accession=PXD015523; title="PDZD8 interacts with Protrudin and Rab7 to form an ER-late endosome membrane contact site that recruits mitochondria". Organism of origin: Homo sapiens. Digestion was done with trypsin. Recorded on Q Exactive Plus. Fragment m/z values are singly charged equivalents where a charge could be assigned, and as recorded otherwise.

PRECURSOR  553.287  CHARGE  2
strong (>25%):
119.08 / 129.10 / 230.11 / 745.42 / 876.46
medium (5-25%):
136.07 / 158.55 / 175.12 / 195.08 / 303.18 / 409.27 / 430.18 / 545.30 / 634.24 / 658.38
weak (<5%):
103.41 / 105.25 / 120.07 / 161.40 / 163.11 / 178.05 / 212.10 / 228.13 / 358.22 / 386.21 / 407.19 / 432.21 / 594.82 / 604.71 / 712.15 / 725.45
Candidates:
1. TQMSILEQR, probability 0.99
Elemental formula: C45H80N14O16S | Explained intensity: 62% | Measured neutral mass: 1104.559 Da | Residues whose order the peaks leave open: T1-Q2, L6-E7
Annotated peaks: 175.12 y1+, 212.10 b2-H2O+, 230.11 b2+, 303.18 y2+, 430.18 b4-H2O+, 545.30 y4+, 658.38 y5+, 745.42 y6+, 876.46 y7+